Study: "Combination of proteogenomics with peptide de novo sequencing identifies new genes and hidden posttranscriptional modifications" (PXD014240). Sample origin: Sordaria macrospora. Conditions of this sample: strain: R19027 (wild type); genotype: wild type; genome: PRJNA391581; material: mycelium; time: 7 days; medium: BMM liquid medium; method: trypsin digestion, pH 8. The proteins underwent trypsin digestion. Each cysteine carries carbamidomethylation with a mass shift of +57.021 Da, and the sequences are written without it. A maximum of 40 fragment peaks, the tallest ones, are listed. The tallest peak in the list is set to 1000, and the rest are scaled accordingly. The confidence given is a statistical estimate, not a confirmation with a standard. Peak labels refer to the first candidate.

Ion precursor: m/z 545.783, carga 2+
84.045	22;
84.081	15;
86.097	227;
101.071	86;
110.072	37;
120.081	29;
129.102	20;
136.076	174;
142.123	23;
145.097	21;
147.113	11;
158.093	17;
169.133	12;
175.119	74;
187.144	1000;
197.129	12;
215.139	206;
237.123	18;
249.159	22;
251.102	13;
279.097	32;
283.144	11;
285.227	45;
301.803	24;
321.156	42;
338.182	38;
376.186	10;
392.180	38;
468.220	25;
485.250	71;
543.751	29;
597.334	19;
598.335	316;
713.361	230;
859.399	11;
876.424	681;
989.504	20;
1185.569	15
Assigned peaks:
- 86.097: imm(L/I)
- 120.081: imm(F)
- 136.076: imm(Y)
- 158.093: y1-NH3
- 175.119: y1
- 187.144: a2
- 197.129: b2-H2O
- 215.139: b2
- 251.102: YD-CO internal
- 279.097: YD internal
- 321.156: y2-NH3
- 338.182: y2
- 376.186: DLF internal
- 392.180: LYD internal
- 468.220: y3-NH3
- 485.250: y3
- 598.335: y4
- 713.361: y5
- 859.399: y6-NH3
- 876.424: y6
- 989.504: y7
Best match: TLYDLFYR
Confidence: confident, 99%
Other possibilities: none found
Modifications: none | Formula: C53H75N11O14 | Monoisotopic mass: 1089.5495 Da | Share of listed intensity explained: 88% | Bonds covered: 7 of 7 | Source protein: D-aminoacyl-tRNA deacylase (SMACR_06279, A0A8S9A256) | Location: 105-112 | Organism: Sordaria macrospora | Measured neutral mass: 1089.551 Da | Order not fixed by the main ion series: none